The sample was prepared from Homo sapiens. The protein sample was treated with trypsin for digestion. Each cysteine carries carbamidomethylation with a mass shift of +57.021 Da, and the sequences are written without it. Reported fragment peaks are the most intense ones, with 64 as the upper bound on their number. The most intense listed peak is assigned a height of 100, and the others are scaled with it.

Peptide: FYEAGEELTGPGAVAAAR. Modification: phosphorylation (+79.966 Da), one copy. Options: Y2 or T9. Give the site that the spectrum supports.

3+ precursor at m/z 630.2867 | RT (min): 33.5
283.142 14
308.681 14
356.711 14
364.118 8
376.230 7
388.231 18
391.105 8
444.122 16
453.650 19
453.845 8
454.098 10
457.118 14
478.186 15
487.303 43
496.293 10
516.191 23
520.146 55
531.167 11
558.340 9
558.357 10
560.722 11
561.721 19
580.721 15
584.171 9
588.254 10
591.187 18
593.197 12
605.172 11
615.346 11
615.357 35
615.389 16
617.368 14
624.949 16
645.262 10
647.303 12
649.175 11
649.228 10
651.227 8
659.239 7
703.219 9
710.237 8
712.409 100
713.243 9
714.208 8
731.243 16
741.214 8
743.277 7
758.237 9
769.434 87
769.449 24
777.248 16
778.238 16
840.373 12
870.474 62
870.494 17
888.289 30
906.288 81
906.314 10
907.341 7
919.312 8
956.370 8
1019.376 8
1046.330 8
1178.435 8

When tested against b3 at 520.146, y10 at 870.474 and b7 at 906.288, the placement at Y2 holds and the placement at T9 does not. The site is Y2, that is, FY[Phospho]EAGEELTGPGAVAAAR.

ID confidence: firm, 99%
Fragment annotation: 283.142: GPGA internal, 356.711: y8 2+, 388.231: y4, 391.105: b2, 487.303: y5, 520.146: b3, 558.340: y6, 591.187: b4, 615.357: y7, 712.409: y8, 769.434: y9, 777.248: b6, 870.474: y10, 888.289: b7-H2O, 906.288: b7, 1019.376: b8